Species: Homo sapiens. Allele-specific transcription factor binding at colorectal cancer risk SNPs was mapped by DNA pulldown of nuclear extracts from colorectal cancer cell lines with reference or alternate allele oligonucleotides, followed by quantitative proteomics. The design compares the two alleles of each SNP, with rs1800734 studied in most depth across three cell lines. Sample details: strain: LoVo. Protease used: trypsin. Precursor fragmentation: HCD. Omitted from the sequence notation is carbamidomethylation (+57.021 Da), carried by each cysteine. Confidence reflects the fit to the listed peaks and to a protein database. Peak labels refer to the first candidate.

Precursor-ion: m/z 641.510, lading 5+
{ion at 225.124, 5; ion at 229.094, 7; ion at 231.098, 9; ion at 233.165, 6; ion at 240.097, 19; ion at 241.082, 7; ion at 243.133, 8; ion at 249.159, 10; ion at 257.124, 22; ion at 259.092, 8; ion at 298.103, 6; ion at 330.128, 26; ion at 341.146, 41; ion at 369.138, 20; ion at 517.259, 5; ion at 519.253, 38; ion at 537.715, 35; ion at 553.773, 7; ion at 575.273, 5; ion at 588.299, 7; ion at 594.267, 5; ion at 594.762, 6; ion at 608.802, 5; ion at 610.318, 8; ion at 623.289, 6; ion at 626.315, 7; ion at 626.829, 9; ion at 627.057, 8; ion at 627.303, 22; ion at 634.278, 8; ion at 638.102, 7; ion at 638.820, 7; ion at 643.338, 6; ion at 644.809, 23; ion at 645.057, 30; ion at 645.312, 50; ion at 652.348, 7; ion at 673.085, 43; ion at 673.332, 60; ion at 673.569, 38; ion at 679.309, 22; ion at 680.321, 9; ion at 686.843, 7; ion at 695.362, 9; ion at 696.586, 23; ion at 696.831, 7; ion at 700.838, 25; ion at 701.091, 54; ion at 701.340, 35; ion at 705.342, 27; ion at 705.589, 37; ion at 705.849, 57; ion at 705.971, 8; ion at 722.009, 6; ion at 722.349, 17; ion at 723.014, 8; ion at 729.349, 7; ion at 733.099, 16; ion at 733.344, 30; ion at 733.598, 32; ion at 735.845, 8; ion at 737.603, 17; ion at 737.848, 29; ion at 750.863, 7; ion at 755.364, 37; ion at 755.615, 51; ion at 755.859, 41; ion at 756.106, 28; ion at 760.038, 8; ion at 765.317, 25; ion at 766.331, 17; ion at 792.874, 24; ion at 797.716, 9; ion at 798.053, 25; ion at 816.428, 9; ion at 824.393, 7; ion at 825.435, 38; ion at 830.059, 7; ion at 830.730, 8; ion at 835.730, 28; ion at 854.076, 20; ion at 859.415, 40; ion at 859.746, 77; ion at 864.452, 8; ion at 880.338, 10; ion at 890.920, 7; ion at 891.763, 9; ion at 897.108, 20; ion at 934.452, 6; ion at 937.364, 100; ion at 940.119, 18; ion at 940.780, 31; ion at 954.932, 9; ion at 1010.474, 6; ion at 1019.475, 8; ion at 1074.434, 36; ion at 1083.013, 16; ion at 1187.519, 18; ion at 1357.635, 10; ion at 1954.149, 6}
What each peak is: y4 = 519.25; y5 = 634.28; y6 = 765.32; y7 = 880.34; y8 = 937.36; y9 = 1074.43; y9(2+) = 537.72; y10 = 1187.52; y10(2+) = 594.27; y12 = 1357.64; y12(2+) = 679.31; y13(2+) = 735.85; y14(2+) = 792.87; y19(3+) = 722.01; y21(3+) = 797.72; y22(3+) = 835.73; y23(3+) = 859.42; y24(3+) = 897.11; y25(3+) = 940.12; y28(5+) = 627.30; b3 = 257.12; b28(3+) = 1010.47; b3-17 = 240.10; b4-17 = 369.14; b14-17(2+) = 733.34; precursor-17(5+) = 638.10; int AEE = 330.13; y21(3+) M+1 = 798.05; y23(3+) M+1 = 859.75
Leading candidate: ANAEELANNLKQEGHNLGLLHGDMDQSER
Estimated confidence: near certain, 99%
Molecular formula: C131H211N43O49S
Monoisotopic mass: 3202.5062 Da
Cleavages seen: 19 of 28
Source protein: ATP-dependent RNA helicase DDX42 (DDX42, Q86XP3)
Location: 509-537
Species: Homo sapiens
Order not fixed by the main ion series: N2-A3, N9-L10, K11-H15, G18-L19, Q26-E28